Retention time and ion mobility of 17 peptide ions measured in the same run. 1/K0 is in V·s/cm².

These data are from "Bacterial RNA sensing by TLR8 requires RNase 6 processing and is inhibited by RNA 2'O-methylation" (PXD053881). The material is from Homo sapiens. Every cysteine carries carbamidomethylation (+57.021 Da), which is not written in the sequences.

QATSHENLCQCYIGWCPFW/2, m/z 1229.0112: 86.1 min, 1/K0 1.244
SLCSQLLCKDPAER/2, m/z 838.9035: 40.9 min, 1/K0 1.088
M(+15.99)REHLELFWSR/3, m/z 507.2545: 46.8 min, 1/K0 0.802
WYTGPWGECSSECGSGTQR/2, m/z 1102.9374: 56.1 min, 1/K0 1.161
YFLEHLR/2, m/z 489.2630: 35.5 min, 1/K0 0.846
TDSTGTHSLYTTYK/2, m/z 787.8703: 18.4 min, 1/K0 1.009
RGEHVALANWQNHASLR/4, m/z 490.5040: 27.8 min, 1/K0 0.823
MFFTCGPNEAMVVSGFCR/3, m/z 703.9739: 81.8 min, 1/K0 0.977
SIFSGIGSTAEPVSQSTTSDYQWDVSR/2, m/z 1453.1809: 77.5 min, 1/K0 1.349
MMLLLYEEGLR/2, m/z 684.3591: 79.2 min, 1/K0 0.975
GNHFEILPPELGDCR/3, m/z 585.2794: 64.4 min, 1/K0 0.785
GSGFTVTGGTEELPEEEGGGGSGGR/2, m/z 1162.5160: 49.9 min, 1/K0 1.185
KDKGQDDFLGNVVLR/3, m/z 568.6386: 50.5 min, 1/K0 0.822
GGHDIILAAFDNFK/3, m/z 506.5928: 76.6 min, 1/K0 0.786
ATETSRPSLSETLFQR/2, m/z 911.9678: 47.6 min, 1/K0 1.135
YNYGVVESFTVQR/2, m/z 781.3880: 62.7 min, 1/K0 1.012
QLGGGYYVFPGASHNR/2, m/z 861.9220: 45.7 min, 1/K0 1.119